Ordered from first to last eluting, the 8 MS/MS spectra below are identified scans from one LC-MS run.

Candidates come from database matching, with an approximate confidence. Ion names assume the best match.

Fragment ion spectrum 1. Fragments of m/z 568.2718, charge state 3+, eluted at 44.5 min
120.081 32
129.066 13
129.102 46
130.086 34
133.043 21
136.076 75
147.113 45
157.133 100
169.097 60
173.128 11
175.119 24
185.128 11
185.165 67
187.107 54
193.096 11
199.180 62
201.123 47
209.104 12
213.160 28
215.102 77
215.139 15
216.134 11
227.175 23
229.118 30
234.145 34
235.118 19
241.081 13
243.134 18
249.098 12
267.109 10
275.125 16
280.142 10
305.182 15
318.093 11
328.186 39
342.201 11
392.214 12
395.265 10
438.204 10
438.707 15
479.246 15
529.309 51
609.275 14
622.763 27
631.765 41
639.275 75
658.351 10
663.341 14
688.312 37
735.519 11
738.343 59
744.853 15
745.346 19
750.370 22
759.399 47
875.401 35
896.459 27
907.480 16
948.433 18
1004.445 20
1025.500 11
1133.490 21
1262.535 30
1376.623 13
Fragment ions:
147.113	y1
234.145	y2
305.182	y3
392.214	y4
479.246	y5
639.275	y6
738.343	y7
875.401	y8
438.204	y8^2+
1004.445	y9
1133.490	y10
1262.535	y11
631.765	y11^2+
688.312	y12^2+
744.853	y13^2+
215.102	b2
328.186	b3
129.102	y1-H2O
130.086	y1-NH3
216.134	y2-H2O
622.763	y11-H2O^2+
187.107	a2
342.201	int. DLI
133.043	immonium C(cam)
Best hit: VDLIEEEHVC[Carbamidomethyl]SSASK, very strong, 99%
Formula: C70H115N19O28S; Theoretical neutral mass: 1701.7880 Da; Error: +3.3 ppm; Bonds covered: 13 of 14; Protein's organism: Dicentrarchus labrax; Neutral mass: 1701.794 Da

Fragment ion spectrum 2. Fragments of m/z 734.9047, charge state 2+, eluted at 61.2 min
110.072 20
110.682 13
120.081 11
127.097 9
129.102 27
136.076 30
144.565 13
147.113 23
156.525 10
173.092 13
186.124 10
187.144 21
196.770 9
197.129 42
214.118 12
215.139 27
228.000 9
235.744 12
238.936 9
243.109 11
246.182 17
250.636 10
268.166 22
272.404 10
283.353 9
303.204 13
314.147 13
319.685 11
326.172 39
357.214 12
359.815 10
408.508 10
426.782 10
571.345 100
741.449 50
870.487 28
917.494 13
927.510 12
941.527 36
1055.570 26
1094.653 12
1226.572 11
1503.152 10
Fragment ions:
147.113	y1
246.182	y2
571.345	y5
741.449	y7
870.487	y8
941.527	y9
1055.570	y10
215.139	b2
129.102	y1-H2O
357.214	y3-H2O
197.129	b2-H2O
268.166	b3-H2O
187.144	a2
173.092	int. TA
243.109	int. QN
314.147	int. AQN
326.172	int. PVE
Best hit: ITAQNAEGLPVEVK, very strong, 99%
Formula: C64H109N17O22; Theoretical neutral mass: 1467.7933 Da; Error: +1.0 ppm; Bonds covered: 8 of 13; Neutral mass: 1467.795 Da

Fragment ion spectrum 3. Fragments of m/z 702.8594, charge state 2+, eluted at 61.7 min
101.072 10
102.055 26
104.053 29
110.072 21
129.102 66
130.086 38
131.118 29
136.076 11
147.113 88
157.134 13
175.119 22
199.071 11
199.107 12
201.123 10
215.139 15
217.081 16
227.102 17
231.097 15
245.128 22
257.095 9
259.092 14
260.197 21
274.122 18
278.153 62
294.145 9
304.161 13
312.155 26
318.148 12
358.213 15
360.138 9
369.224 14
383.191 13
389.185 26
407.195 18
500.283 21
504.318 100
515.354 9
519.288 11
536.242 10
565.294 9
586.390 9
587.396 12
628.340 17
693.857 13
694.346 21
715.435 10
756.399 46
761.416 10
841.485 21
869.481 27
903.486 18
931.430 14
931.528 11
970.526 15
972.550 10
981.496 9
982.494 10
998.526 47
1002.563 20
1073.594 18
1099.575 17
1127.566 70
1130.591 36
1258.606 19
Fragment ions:
147.113	y1
278.153	y2
407.195	y3
536.242	y4
500.283	b4
628.340	b5
756.399	b6
869.481	b7
998.526	b8
1127.566	b9
1258.606	b10
129.102	y1-H2O
130.086	y1-NH3
389.185	y3-H2O
981.496	b8-NH3
841.485	a7
970.526	a8
1099.575	a9
693.857	precursor-H2O^2+
694.346	precursor-NH3^2+
101.072	immonium Q
102.055	immonium E
104.053	immonium M
982.494	b8-NH3 isotope
Best hit: RTLEQQLEEMK, very strong, 99%
Formula: C58H101N17O21S; Theoretical neutral mass: 1403.7079 Da; Error: -2.6 ppm; Bonds covered: 7 of 10; Protein's organism: Dicentrarchus labrax; Neutral mass: 1403.704 Da

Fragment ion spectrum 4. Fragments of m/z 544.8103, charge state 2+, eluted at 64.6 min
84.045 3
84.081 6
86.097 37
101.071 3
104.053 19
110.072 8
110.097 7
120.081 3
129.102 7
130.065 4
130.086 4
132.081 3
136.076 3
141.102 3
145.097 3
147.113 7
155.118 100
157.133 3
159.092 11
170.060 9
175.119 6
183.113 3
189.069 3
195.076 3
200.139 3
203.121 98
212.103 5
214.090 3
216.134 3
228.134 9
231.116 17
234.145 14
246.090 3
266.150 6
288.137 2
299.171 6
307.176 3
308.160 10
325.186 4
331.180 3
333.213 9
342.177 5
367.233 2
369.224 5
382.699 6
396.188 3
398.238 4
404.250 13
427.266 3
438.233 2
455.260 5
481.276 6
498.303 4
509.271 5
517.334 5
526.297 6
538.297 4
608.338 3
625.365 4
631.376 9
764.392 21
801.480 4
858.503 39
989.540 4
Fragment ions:
147.113	y1
234.145	y2
333.213	y3
404.250	y4
517.334	y5
631.376	y6
801.480	y8
858.503	y9
989.540	y10
231.116	b2
288.137	b3
129.102	y1-H2O
130.086	y1-NH3
216.134	y2-H2O
203.121	a2
189.069	int. MG
200.139	int. IN-CO
228.134	int. IN
246.090	int. MGG
299.171	int. NLA
342.177	int. GGIN
398.238	int. GINL
84.081	immonium K-NH3
86.097	immonium L/I
104.053	immonium M
Best hit: VMGGINLAVSK, very strong, 99%
Formula: C47H85N13O14S; Theoretical neutral mass: 1087.6060 Da; Error: +0.1 ppm; Bonds covered: 9 of 10; Neutral mass: 1087.606 Da

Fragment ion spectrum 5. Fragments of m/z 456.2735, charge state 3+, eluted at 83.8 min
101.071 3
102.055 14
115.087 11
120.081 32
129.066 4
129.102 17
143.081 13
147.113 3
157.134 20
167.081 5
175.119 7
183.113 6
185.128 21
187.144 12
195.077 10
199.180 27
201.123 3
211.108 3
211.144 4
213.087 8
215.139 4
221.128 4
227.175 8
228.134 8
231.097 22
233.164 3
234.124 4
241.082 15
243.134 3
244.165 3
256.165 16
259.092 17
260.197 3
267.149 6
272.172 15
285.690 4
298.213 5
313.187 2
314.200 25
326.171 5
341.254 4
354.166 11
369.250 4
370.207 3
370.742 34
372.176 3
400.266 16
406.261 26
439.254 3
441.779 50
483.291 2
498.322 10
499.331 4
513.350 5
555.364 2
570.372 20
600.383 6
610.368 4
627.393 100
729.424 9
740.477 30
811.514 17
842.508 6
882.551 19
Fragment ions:
175.119	y1
272.172	y2
400.266	y3
513.350	y4
570.372	y5
285.690	y5^2+
627.393	y6
314.200	y6^2+
740.477	y7
370.742	y7^2+
811.514	y8
406.261	y8^2+
882.551	y9
441.779	y9^2+
498.322	y10^2+
259.092	b2
372.176	b3
610.368	y6-NH3
241.082	b2-H2O
354.166	b3-H2O
102.055	a1
231.097	a2
115.087	int. AA-CO
143.081	int. AA
157.134	int. IA-CO
185.128	int. IA
199.180	int. LI-CO
215.139	int. EL-CO
227.175	int. LI
228.134	int. LGG
243.134	int. EL
256.165	int. IAA
298.213	int. LIA
313.187	int. AALG
369.250	int. LIAA
Best hit: EELIAALGGIKPR, very strong, 99%
Formula: C61H107N17O18; Theoretical neutral mass: 1365.7980 Da; Error: +0.5 ppm; Bonds covered: 11 of 12; Neutral mass: 1365.799 Da

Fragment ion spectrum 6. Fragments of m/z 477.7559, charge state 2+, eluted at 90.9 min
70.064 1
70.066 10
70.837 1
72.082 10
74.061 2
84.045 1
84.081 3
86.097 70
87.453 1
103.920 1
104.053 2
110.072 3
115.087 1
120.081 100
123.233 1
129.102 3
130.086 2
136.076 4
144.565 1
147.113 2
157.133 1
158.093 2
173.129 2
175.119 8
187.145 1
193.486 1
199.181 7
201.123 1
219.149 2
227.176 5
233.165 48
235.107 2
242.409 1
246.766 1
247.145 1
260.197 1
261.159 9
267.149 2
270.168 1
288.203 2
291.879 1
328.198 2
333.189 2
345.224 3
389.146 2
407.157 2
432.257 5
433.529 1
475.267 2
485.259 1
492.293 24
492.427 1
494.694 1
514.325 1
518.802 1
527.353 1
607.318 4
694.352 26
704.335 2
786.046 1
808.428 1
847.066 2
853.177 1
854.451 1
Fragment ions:
175.119	y1
288.203	y2
345.224	y3
492.293	y4
607.318	y5
694.352	y6
261.159	b2
158.093	y1-NH3
328.198	y3-NH3
475.267	y4-NH3
233.165	a2
173.129	int. LS-CO
201.123	int. LS
407.157	int. SDFG
86.097	immonium L/I
120.081	immonium F
Best hit: FLSDFGIR, very strong, 99%
Formula: C45H67N11O12; Theoretical neutral mass: 953.4971 Da; Error: +0.2 ppm; Bonds covered: 6 of 7; Protein's organism: Dicentrarchus labrax; Neutral mass: 953.497 Da

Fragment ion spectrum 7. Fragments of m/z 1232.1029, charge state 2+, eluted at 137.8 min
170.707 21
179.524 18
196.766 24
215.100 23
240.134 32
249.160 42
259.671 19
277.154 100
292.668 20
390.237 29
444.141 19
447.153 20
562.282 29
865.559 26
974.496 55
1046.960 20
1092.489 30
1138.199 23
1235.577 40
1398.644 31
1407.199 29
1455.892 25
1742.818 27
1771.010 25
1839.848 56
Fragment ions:
562.282	y6
974.496	y10
1235.577	y12
1398.644	y13
1742.818	y17
1839.848	y18
277.154	b2
390.237	b3
249.160	a2
Best hit: LYIFSPSSGLYTC[Carbamidomethyl]PLAMTDGAAK, strong, 90%
Formula: C111H171N25O34S2; Theoretical neutral mass: 2462.1862 Da; Error: +2.1 ppm; Bonds covered: 8 of 22; Neutral mass: 2462.191 Da

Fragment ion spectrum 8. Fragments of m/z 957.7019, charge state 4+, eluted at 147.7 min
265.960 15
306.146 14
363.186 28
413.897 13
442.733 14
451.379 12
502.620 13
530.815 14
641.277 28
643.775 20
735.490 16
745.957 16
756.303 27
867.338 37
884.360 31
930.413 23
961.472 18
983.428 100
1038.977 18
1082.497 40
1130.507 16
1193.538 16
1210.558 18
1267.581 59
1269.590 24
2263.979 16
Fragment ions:
363.186	y3
641.277	y5
756.303	y6
884.360	y7
983.428	y8
1082.497	y9
1210.558	y10
1267.581	y11
930.413	b8
643.775	b12^2+
867.338	y7-NH3
1193.538	y10-NH3
Best hit: SPNSLHYMSPDGLNQYLSALWSVGQVVQDYDTDK, strong, 90%
Formula: C169H251N43O57S; Theoretical neutral mass: 3826.7785 Da; Error: +0.0 ppm; Bonds covered: 10 of 33; Protein's organism: Dicentrarchus labrax; Neutral mass: 3826.778 Da

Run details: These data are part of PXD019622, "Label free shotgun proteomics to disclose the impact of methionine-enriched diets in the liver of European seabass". Sample origin: Dicentrarchus labrax. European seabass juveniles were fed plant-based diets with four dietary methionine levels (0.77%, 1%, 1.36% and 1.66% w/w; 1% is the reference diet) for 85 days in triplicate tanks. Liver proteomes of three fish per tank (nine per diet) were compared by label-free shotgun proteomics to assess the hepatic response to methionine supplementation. The sample: material: liver; time: 85 days of feeding. Peptides were produced with trypsin as the protease. The instrument was Q Exactive.